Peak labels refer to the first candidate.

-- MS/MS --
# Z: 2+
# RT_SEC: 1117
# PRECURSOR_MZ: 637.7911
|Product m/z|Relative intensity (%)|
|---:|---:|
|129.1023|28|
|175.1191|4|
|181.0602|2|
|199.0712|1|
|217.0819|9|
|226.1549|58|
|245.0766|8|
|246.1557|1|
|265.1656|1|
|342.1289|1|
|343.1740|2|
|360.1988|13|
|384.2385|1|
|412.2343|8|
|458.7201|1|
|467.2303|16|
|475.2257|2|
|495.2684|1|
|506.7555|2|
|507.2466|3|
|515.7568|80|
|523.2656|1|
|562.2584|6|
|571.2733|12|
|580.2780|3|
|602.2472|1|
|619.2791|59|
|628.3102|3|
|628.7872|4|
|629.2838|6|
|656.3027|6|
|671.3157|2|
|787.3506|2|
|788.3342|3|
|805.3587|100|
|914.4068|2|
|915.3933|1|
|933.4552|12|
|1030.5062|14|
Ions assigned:
* 175.1191 = y1
* 246.1557 = y2
* 360.1988 = y3
* 475.2257 = y4
* 562.2584 = y5
* 619.2791 = y6
* 805.3587 = y7
* 933.4552 = y8
* 467.2303 = y8++
* 1030.5062 = y9
* 515.7568 = y9++
* 580.2780 = y10++
* 245.0766 = b2
* 342.1289 = b3
* 656.3027 = b5
* 343.1740 = y3-NH3
* 602.2472 = y6-NH3
* 787.3506 = y7-H2O
* 788.3342 = y7-NH3
* 458.7201 = y8-NH3++
* 506.7555 = y9-H2O++
* 507.2466 = y9-NH3++
* 571.2733 = y10-H2O++
* 217.0819 = a2
* 628.3102 = a5
* 628.7872 = prec-H2O++
* 629.2838 = prec-NH3++
* 226.1549 = int PK
* 412.2343 = int PKW
* 671.3157 = int PKWGSD
Peptide: DEPKWGSDNAR (high, 99%)
Molecular formula: C53H79N17O20; Precursor mass error: -0.8 ppm; Intensity explained: 92%; Bonds covered: 10 of 10; Stretches of unproven order: none

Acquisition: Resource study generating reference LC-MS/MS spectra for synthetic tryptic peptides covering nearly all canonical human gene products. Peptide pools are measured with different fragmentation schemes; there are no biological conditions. Sample details: run type: standard. The method of fragmentation was HCD. The peptides are synthetic standards.